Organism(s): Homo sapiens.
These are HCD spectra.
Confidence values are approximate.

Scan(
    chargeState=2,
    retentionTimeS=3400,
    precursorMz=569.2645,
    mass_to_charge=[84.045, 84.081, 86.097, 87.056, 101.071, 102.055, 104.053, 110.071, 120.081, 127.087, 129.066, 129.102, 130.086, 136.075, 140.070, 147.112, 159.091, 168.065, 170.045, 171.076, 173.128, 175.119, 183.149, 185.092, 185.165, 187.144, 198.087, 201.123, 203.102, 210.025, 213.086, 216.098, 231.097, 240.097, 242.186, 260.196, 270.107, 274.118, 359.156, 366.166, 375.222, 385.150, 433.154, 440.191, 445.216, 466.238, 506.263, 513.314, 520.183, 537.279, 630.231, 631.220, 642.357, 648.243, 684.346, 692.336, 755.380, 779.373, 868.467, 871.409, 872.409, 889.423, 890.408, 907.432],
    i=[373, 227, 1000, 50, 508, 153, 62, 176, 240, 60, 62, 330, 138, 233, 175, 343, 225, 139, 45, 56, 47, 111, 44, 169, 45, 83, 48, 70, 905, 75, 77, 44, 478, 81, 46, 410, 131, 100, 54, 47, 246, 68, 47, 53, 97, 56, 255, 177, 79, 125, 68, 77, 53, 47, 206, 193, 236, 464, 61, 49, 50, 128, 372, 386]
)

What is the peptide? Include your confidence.
TEQSWMDLK
Estimated probability: 0.99

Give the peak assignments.
86.097 is immonium L/I; 203.102 is a(2); 101.071 is immonium Q; 231.097 is b(2); 779.373 is y(6); 260.196 is y(2); 907.432 is y(7); 84.045 is immonium E-H2O; 890.408 is y(7)-NH3; 147.112 is y(1); 129.102 is y(1)-H2O; 506.263 is y(4); 375.222 is y(3); 84.081 is immonium K-NH3; 159.091 is immonium W; 692.336 is y(5); 102.055 is immonium E; 130.086 is y(1)-NH3; 889.423 is y(7)-H2O; 274.118 is internal SW; 445.216 is y(7)-H2O++; 520.183 is internal SWMD; 213.086 is b(2)-H2O; 104.053 is immonium M; 359.156 is b(3); 198.087 is internal QS-H2O; 433.154 is internal WMD; 242.186 is y(2)-H2O; 216.098 is internal QS

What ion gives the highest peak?
The peak at m/z 86.097 is immonium L/I: the immonium ion of leucine or isoleucine.

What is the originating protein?
Sushi domain-containing protein 2 (SUSD2, Q9UGT4), residues 539 to 547.